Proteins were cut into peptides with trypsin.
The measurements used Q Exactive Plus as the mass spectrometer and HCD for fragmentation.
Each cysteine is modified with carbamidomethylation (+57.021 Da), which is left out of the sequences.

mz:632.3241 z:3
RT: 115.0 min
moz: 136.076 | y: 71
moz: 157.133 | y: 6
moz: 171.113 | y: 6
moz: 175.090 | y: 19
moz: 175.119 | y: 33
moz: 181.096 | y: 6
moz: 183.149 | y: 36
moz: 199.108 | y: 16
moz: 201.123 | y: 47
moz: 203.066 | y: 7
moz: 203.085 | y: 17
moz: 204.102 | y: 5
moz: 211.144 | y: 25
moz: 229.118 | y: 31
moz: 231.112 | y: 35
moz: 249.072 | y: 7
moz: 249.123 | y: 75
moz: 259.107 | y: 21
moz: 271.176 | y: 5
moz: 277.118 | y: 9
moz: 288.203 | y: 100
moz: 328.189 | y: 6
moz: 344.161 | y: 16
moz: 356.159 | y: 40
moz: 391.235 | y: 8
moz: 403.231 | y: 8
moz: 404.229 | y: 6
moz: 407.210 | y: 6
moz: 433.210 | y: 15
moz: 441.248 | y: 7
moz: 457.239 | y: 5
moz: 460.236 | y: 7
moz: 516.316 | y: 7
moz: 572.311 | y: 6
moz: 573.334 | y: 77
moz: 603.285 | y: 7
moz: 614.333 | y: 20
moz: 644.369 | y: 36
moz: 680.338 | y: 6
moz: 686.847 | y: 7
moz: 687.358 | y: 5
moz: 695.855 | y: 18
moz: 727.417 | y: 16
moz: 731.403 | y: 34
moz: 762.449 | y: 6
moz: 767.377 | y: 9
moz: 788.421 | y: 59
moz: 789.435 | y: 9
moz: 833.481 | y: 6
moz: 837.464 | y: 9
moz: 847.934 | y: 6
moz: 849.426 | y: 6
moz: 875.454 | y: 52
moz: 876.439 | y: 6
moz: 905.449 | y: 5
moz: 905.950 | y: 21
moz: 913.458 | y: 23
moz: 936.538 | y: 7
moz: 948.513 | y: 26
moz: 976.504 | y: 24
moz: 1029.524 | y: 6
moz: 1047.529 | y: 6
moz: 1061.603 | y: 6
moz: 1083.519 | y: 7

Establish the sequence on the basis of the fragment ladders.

The precursor sits at m/z 632.3241 with charge 3+, so the neutral mass is 1893.950 Da.

y series, C-terminal residue first, counted from water plus a proton (19.018):
y1 175.119: +156.101 = R
y2 288.203: +113.084 = L/I
y3 403.231: +115.028 = D
y4 516.316: +113.085 = L/I
y5 573.334: +57.018 = G
y6 644.369: +71.035 = A
y7 731.403: +87.034 = S
y8 788.421: +57.018 = G
y9 875.454: +87.033 = S
y10 976.504: +101.050 = T
y11 1047.529: +71.025 = A
Spacing between the final y ion and MH+: 847.43 = unidentified residues

These steps get as far as (847.43 Da)ATSGSAGLDLR, leaving the gaps open. L is written for L/I.

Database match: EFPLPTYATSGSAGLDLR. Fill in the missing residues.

EFPLPTY accounts for the 847.43 gap (calc. 847.412).
Calculated mass 1893.947 Da; observed 1893.950 Da.

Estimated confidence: 99%
Annotation: y1 at 175.119, y2 at 288.203, y3 at 403.231, y4 at 516.316, y5 at 573.334, y6 at 644.369, y7 at 731.403, y8 at 788.421, y9 at 875.454, y10 at 976.504, y11 at 1047.529, b2 at 277.118, y2-NH3 at 271.176, y11-H2O at 1029.524, y14-H2O++ at 695.855, b2-H2O at 259.107, b3-H2O at 356.159, a2 at 249.123, int GL at 171.113, int PT-H2O at 181.096, int PL-CO at 183.149, int PT at 199.108, int LD-CO at 201.123, int PL at 211.144, int LD at 229.118, int PTYA at 433.210, int PLPTY at 572.311, Imm-Y at 136.076